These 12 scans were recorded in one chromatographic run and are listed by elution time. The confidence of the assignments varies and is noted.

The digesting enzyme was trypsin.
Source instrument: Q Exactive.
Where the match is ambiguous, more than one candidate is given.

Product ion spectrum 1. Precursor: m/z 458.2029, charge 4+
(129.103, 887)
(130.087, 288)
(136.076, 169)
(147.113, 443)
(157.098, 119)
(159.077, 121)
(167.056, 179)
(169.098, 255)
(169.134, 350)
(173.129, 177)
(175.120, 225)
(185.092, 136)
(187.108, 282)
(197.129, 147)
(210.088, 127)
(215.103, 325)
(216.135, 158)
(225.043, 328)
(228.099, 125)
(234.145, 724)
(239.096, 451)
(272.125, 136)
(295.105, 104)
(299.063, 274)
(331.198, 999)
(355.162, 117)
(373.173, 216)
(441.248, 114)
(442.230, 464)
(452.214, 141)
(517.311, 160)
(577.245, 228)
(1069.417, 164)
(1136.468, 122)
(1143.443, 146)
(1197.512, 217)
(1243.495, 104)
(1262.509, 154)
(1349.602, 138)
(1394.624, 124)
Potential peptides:
1) VDGTPVTQGM(ox)ETTQPSK and a calcium ion in place of two protons (+37.947 Da), position not fixed by the fragments - low
Fragment annotation: 129.10 y1-H2O, 130.09 y1-NH3, 147.11 y1, 157.10 y3-H2O^2, 159.08 internal GT, 169.13 internal PV-CO, 185.09 internal PS, 187.11 a2, 197.13 internal PV, 215.10 b2, 216.14 y2-H2O, 234.15 y2, 272.13 b3, 331.20 y3, 355.16 b4-H2O, 373.17 b4, 441.25 y4-H2O, 442.23 y4-NH3, 452.21 b5-H2O, 1143.44 y10-NH3, 1197.51 y11-CH4SO, 1243.50 y11-H2O

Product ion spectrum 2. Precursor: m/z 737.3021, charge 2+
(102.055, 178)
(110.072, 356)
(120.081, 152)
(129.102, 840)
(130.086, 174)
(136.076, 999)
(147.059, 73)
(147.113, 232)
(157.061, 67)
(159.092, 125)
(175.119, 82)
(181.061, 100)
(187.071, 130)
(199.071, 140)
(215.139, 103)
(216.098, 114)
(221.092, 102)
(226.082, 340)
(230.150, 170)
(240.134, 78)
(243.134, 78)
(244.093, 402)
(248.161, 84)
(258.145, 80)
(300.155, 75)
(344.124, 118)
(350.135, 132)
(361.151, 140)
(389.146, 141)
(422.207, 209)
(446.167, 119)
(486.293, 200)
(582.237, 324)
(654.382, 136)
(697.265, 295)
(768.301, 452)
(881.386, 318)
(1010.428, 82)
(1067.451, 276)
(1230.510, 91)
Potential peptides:
1) ENYGELADC(cam)C(pam)TK - fairly high
Error: -1.0 ppm; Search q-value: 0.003; Residues the ladder does not order: E1-N2
Fragment annotation: 102.06 a1, 129.10 y1-H2O, 130.09 y1-NH3, 136.08 imm Y, 147.11 y1, 187.07 internal GE, 215.14 internal EL-CO, 216.10 a2, 221.09 internal YG, 226.08 b2-H2O, 230.15 y2-H2O, 243.13 internal EL, 244.09 b2, 248.16 y2, 300.16 internal GEL, 350.14 internal YGE, 389.15 b3-H2O, 422.21 y3, 446.17 b4-H2O, 582.24 y4, 697.27 y5, 768.30 y6, 881.39 y7, 1010.43 y8, 1067.45 y9, 1230.51 y10

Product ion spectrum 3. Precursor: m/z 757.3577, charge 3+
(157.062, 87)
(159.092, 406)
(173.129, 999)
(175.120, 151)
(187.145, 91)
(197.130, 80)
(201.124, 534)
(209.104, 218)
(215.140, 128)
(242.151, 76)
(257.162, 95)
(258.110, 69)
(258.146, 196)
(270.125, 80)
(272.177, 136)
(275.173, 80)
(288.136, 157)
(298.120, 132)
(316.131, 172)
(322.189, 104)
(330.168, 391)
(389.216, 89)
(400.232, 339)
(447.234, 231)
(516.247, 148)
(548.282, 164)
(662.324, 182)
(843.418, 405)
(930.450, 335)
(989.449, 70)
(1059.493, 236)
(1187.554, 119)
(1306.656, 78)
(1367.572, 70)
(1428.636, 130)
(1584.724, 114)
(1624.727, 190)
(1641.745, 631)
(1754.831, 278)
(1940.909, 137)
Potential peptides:
1) SLEWIGEINPYNGGTSYNQK - low
2) SLEWIGGIFP(ox)NNGDTTYNQK - very low
More than one sequence is compatible with the scan.
Fragment annotation, taking the likeliest candidate: 159.09 imm W, 173.13 a2, 201.12 b2, 257.16 y2-H2O, 258.15 y2-NH3, 275.17 y2, 288.14 internal EW-CO, 298.12 internal EW-H2O, 316.13 internal EW, 330.17 b3, 389.22 y3, 516.25 b4, 1584.72 y14, 1624.73 y15-NH3, 1641.75 y15, 1754.83 y16, 1940.91 y17

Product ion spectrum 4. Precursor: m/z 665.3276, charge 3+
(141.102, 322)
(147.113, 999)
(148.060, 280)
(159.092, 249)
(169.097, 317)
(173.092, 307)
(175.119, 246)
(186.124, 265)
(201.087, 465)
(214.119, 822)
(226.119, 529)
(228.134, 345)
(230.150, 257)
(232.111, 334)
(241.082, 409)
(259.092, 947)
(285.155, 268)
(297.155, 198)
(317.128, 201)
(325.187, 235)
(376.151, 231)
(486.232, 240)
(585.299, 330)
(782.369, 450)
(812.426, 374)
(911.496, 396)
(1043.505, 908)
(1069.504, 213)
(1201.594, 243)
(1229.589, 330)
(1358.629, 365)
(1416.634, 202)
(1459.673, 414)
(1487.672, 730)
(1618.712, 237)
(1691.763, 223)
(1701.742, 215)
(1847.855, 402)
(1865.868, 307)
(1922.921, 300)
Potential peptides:
1) APQVYVLPPPEEEMTKK with a potassium ion in place of a proton (+37.956 Da); the site is not settled - fairly high
Fragment annotation: 141.10 a2, 147.11 y1, 169.10 b2, 297.16 b3, 325.19 internal PQV, 1201.59 a11, 1229.59 b11, 1358.63 b12, 1459.67 a13, 1487.67 b13, 1618.71 b14, 1701.74 b15-H2O, 1847.86 b16, 1922.92 y16

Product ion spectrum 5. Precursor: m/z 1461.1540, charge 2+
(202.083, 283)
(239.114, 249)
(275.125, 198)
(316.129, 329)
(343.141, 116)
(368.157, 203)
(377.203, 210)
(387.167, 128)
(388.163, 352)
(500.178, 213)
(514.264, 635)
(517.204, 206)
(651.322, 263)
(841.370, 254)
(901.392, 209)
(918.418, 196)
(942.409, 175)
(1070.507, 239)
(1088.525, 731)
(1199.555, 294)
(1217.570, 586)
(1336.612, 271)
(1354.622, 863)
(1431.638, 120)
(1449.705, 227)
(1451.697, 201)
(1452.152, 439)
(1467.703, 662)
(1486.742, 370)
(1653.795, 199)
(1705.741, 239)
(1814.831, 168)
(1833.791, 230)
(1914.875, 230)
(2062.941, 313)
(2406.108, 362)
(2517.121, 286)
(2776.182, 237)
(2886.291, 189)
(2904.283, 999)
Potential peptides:
1) SNWEAGNTFTC(cam)SVLHEGLH(ox)NHHTEK - medium
Fragment annotation: 202.08 b2, 239.11 internal HT, 275.13 internal HH, 316.13 internal WE, 368.16 internal HTE, 377.20 y3, 387.17 internal WEA, 388.16 b3, 500.18 b4-NH3, 514.26 y4, 517.20 b4, 651.32 y5, 901.39 y7-NH3, 918.42 y7, 1070.51 y9-H2O, 1088.53 y9, 1199.56 y10-H2O, 1217.57 y10, 1336.61 y11-H2O, 1354.62 y11, 1449.71 y12-H2O, 1452.15 precursor-H2O^2, 1467.70 y12, 1653.80 y14, 1833.79 b16, 1914.88 y16, 2517.12 y22-NH3

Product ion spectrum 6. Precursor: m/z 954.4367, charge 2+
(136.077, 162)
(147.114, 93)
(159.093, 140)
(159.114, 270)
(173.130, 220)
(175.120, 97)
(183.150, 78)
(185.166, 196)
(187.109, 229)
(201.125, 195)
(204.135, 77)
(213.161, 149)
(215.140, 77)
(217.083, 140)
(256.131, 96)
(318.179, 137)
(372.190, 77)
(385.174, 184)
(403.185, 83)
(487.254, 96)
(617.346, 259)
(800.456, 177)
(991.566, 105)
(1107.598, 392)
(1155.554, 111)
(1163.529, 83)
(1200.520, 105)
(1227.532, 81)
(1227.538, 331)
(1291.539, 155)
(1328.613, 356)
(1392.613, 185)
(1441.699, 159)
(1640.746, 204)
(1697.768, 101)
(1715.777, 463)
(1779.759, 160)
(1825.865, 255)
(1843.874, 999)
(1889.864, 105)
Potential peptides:
1) SVSELPIM(ox)HQDWLNGK, carrying a calcium ion in place of two protons (+37.947 Da) at an undetermined site - very low
Fragment annotation: 147.11 y1, 159.09 imm W, 159.11 a2, 187.11 b2, 204.14 y2, 256.13 b3-H2O, 318.18 y3, 385.17 b4-H2O, 403.19 b4, 617.35 y5, 1227.54 b11-CH4SO, 1291.54 b11, 1328.61 y11-CH4SO, 1392.61 y11, 1441.70 y12-CH4SO, 1640.75 b14-CH4SO, 1697.77 b15-CH4SO

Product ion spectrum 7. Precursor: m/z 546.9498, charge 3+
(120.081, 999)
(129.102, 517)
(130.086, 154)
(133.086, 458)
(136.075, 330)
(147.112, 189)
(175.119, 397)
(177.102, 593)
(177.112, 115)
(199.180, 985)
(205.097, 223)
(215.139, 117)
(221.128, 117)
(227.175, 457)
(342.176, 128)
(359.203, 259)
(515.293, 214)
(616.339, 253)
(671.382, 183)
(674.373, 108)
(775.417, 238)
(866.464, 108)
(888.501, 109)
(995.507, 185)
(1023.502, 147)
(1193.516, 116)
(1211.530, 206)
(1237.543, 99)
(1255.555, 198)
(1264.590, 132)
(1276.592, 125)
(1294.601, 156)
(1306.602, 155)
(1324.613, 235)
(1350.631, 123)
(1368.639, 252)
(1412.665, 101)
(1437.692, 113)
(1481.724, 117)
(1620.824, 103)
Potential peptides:
1) LLISGATSLETGVPSR + a calcium ion in place of two protons (+37.947 Da) (site open) - low
Fragment annotation: 175.12 y1, 199.18 a2, 221.13 y4-NH3^2, 227.18 b2, 342.18 y3-NH3, 359.20 y3, 515.29 y5, 616.34 y6, 995.51 a10, 1023.50 b10, 1412.67 y14

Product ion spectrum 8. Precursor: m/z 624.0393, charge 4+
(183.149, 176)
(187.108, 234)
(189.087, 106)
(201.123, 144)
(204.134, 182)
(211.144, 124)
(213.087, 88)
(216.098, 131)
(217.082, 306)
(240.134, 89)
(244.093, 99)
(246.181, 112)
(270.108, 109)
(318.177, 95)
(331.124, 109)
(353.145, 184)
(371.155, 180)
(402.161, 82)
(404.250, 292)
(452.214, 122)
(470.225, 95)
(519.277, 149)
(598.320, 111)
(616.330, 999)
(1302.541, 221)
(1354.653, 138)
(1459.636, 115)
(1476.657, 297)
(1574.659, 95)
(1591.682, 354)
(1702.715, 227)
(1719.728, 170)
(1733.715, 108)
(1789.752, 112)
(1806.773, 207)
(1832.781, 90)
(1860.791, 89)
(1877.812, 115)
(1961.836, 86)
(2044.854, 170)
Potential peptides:
1) ASQDISNYLNWYQQKPDGTVK plus a calcium ion in place of two protons (+37.947 Da), site not determined - low
Fragment annotation: 246.18 y2, 270.11 b3-NH3, 371.16 internal PDGT, 404.25 y4, 470.23 internal PDGTV, 519.28 y5, 598.32 y6-H2O, 616.33 y6, 1860.79 b15-NH3, 1877.81 b15

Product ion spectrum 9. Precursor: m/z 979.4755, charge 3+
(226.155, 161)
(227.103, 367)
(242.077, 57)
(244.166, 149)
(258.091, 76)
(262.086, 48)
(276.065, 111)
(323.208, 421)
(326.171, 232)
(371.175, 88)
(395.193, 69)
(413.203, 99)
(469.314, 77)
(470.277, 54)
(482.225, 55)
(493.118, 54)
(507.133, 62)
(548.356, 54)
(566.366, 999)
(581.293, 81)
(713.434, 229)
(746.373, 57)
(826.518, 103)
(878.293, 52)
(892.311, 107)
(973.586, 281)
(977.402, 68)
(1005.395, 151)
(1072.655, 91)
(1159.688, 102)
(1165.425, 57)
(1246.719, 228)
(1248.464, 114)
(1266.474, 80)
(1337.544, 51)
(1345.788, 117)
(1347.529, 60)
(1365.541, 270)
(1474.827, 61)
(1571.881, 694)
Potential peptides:
1) DC(cam)GC(cam)KPC(cam)IC(pam)TVPEVSSVFIFPPKPK - medium
Fragment annotation: 226.16 y2-H2O, 227.10 internal PE, 244.17 y2, 258.09 internal PC(cam), 276.07 b2, 323.21 internal PPK, 326.17 internal VPE, 371.18 internal PC(cam)I, 413.20 internal PEVS, 469.31 y4, 470.28 internal FPPK, 493.12 b4, 566.37 y5, 713.43 y6, 826.52 y7, 878.29 b7, 973.59 y8, 1072.66 y9, 1159.69 y10, 1165.43 b9, 1246.72 y11, 1248.46 b10-H2O, 1266.47 b10, 1337.54 a11, 1345.79 y12, 1347.53 b11-H2O, 1365.54 b11, 1474.83 y13, 1571.88 y14

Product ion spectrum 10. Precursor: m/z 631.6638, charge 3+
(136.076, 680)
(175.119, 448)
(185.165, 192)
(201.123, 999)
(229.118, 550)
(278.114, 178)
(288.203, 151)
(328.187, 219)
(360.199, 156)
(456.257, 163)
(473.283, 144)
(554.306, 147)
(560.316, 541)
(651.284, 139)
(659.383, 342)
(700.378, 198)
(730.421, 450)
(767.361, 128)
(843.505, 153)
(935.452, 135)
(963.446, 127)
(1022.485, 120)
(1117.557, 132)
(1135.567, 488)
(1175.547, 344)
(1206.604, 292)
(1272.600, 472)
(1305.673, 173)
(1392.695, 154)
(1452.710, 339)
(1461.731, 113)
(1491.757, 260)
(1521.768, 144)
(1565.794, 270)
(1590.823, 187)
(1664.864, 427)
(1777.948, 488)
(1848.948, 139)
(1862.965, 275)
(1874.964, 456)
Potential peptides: no confident match

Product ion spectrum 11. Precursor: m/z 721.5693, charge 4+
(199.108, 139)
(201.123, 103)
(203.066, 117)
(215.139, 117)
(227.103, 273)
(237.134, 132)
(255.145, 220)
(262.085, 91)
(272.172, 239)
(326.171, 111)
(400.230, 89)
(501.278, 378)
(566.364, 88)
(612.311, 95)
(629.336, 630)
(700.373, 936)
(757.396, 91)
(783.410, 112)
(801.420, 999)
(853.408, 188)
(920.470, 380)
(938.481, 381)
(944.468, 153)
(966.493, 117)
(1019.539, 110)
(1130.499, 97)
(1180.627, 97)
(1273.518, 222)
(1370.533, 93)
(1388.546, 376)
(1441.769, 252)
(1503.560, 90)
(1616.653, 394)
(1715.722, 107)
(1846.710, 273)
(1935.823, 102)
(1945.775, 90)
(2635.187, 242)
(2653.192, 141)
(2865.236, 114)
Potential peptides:
1) DDPEVQFSWFVDDVEVHTAQTQPR with a calcium ion in place of two protons (+37.947 Da) (unlocalised) - low
Fragment annotation: 203.07 a2, 237.13 internal VH, 255.15 y2-NH3, 272.17 y2, 400.23 y3, 501.28 y4, 612.31 y5-NH3, 629.34 y5, 700.37 y6, 783.41 y7-H2O, 801.42 y7, 920.47 y8-H2O, 938.48 y8, 1019.54 y9-H2O, 1370.53 b11-H2O, 1388.55 b11, 1503.56 b12, 1846.71 b15, 1945.78 b16, 2635.19 y22-H2O, 2653.19 y22

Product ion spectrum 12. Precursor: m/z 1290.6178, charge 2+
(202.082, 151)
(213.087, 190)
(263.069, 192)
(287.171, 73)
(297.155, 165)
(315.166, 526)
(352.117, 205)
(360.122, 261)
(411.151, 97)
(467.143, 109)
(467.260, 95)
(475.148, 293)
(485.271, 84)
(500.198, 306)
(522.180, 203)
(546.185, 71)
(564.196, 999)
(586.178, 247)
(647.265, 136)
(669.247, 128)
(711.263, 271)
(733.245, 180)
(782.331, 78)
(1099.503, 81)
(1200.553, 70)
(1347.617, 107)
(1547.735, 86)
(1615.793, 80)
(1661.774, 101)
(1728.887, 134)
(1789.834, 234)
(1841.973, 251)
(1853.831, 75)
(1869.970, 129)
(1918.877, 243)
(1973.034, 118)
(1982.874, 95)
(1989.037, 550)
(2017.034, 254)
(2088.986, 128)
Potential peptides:
1) NSLLGIEGANSIFTGFLLFPDM(ox)DA with a sodium ion in place of a proton (+21.982 Da); the site is not settled - low
Fragment annotation: 202.08 b2, 213.09 internal PD, 263.07 internal DM(ox), 287.17 a3, 297.16 b3-H2O, 315.17 b3, 352.12 y3, 360.12 internal PDM(ox), 467.14 y4, 467.26 b5-H2O, 475.15 internal PDM(ox)D, 485.27 b5, 500.20 y5-CH4SO, 546.19 y5-H2O, 564.20 y5, 647.27 y6-CH4SO, 711.26 y6, 1841.97 a18, 1869.97 b18, 1918.88 y18-CH4SO, 1982.87 y18, 1989.04 a19, 2017.03 b19, 2088.99 y20-CH4SO